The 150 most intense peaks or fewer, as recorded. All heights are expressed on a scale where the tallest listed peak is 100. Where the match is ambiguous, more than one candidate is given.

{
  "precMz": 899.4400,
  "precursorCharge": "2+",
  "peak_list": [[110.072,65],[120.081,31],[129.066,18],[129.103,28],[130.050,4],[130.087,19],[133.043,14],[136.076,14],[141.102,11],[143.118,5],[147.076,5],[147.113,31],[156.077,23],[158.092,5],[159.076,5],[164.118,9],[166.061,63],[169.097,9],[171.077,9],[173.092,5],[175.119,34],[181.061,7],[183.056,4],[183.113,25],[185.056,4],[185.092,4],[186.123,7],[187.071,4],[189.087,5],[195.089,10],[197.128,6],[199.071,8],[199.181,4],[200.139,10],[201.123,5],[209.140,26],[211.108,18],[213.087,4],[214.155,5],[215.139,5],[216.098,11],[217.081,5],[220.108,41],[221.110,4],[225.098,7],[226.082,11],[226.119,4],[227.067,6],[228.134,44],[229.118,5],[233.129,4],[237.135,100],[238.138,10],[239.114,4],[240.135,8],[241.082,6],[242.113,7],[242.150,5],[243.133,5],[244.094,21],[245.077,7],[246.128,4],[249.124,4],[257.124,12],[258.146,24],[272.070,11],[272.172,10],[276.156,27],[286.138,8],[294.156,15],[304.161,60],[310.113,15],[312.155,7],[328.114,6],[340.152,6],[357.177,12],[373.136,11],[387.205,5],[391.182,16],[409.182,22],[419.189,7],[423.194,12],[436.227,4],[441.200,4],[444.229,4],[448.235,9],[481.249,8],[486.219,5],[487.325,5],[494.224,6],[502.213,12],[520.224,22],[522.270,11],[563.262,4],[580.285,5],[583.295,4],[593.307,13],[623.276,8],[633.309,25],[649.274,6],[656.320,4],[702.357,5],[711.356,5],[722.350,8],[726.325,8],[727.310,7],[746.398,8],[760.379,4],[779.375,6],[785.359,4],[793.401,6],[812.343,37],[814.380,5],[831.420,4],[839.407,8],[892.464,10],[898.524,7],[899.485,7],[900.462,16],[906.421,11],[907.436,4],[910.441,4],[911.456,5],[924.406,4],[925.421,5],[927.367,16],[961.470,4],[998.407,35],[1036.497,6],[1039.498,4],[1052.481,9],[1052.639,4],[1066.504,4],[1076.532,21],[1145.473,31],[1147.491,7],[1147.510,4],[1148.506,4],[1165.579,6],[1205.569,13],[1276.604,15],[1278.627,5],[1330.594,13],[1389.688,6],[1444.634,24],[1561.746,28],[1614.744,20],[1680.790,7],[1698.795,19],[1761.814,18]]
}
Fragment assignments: 147.11 (y1 +K) | 276.16 (y2 +E) | 391.18 (y3 +D) | 520.22 (y4 +E) | 633.31 (y5 +I) | 746.40 (y6 +I) | 906.42 (y7 +C[+57.0215]) | 1076.53 (y9 +GL) | 1205.57 (y10 +E) | 1276.60 (y11 +A) | 1389.69 (y12 +L) | 1561.75 (y14 +GD) | 1698.80 (y15 +H) | 237.14 (b2 +VH) | 294.16 (b3 +G) | 409.18 (b4 +D) | 522.27 (b5 +L) | 593.31 (b6 +A) | 722.35 (b7 +E) | 779.38 (b8 +G) | 892.46 (b9 +L) | 1052.48 (b10 +C[+57.0215]) | 1165.58 (b11 +I) | 583.30 (b11(2+)) | 129.10 (y1-H2O) | 130.09 (y1-NH3) | 258.15 (y2-H2O) | 502.21 (y4-H2O) | 1680.79 (y15-H2O) | 209.14 (a2) | 286.14 (internal GDL) | 310.11 (internal HGD) | 357.18 (internal GDLA) | 387.21 (internal LC[+57.0215]I) | 444.23 (internal GLC[+57.0215]I) | 110.07 (immonium H) | 133.04 (immonium C(cam)) | 238.14 (b2 13C)
Top hit: VHGDLAEGLC[+57.0215]IIEDEK
Certainty: 99%
Also possible: n/a
Modifications: carbamidomethylation on C10; Formula: C76H124N20O28S; Calculated mass: 1796.8615 Da; Precursor mass error: +2.2 ppm; Share of listed intensity explained: 38%; Backbone bonds with an ion: 15 of 15; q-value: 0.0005; Measured neutral mass: 1796.865 Da; Order taken from the database: none

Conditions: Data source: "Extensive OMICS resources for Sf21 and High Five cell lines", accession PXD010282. Species listed for the study: Spodoptera frugiperda and Trichoplusia ni. Recorded for this sample: strain: Sf21; material: cells; extract: tryptic peptides, high pH reversed-phase prefractionated; method: MaxQuant Andromeda peak list, HCD FTMS. Enzyme: trypsin. Note that fragments of known charge are reported as if singly charged.